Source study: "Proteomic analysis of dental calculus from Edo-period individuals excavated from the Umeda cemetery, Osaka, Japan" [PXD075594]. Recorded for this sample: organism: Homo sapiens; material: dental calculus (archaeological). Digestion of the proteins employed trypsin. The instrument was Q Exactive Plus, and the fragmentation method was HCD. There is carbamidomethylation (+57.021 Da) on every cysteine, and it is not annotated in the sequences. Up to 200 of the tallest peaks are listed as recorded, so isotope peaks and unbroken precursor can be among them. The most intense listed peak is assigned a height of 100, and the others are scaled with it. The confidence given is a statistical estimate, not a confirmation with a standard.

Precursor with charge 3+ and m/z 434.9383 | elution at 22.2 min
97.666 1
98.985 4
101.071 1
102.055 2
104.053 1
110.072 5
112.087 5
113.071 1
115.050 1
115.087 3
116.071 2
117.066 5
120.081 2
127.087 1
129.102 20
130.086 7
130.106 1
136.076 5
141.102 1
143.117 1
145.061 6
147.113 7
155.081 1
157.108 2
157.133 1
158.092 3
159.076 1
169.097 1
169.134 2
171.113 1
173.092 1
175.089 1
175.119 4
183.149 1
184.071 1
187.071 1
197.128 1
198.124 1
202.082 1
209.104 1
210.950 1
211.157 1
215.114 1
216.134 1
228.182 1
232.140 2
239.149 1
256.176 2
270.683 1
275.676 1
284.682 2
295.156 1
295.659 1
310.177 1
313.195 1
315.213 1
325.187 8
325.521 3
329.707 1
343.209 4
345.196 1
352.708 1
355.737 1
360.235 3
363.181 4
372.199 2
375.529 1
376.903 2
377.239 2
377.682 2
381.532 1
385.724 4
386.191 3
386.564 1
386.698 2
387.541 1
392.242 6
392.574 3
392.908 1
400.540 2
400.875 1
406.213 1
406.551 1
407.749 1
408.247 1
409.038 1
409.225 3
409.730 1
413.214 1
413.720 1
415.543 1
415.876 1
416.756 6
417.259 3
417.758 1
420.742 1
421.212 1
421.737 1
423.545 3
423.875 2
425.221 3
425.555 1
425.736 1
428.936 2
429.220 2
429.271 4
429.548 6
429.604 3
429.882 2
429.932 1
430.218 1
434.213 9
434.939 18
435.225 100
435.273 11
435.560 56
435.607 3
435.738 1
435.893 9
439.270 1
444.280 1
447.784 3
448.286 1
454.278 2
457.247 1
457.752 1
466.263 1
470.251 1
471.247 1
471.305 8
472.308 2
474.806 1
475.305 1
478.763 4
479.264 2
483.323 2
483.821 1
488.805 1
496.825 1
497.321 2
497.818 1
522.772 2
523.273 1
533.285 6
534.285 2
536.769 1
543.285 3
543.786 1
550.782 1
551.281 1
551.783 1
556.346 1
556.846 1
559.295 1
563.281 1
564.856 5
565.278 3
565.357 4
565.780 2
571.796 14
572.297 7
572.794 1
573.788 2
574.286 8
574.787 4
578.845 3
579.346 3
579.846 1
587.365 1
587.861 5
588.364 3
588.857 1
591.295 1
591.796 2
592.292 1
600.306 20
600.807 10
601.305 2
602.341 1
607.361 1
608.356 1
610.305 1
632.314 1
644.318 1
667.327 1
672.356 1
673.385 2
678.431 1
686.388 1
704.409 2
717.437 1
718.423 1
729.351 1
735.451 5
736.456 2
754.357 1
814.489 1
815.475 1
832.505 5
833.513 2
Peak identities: 112.09: Imm-R-NH3; 120.08: b2-NH3^2; 129.10: y1-H2O; 130.09: y1-NH3; 130.11: y1-H2O+i; 136.08: Imm-Y; 147.11: y1; 228.18: a2; 239.15: b2-NH3; 256.18: b2; 275.68: b5-H2O^2; 284.68: b5^2; 310.18: y2; 313.20: b6^2; 315.21: a3; 343.21: b3; 408.25: y7-NH3^2; 416.76: y7^2; 417.26: y7^2+i; 417.76: y7^2+2i; 428.94: parent-H2O^3; 434.94: parent^3; 435.27: parent^3+i; 435.61: parent^3+2i; 439.27: b8-NH3^2; 447.78: b8^2; 448.29: b8^2+i; 454.28: b4-NH3; 471.31: b4; 472.31: b4+i; 488.81: b9-NH3^2; 497.32: b9^2; 497.82: b9^2+i; 578.85: b10^2; 579.35: b10^2+i; 579.85: b10^2+2i; 607.36: b6-H2O; 608.36: b6-NH3; 678.43: y5; 718.42: y6-NH3; 735.45: y6; 736.46: y6+i; 815.48: y7-NH3; 832.51: y7; 833.51: y7+i
Sequence: RVSKPGLRVYK
Match probability: 99%
Other candidates: -
PTMs: none
Chemical formula: C59H103N19O14
Calculated monoisotopic mass: 1301.7932 Da
Precursor error: -0.1 ppm
Backbone bonds with an ion: 8 of 10
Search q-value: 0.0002
Precursor neutral mass: 1301.793 Da
Residues the ladder does not order: R1-V2, L7-R8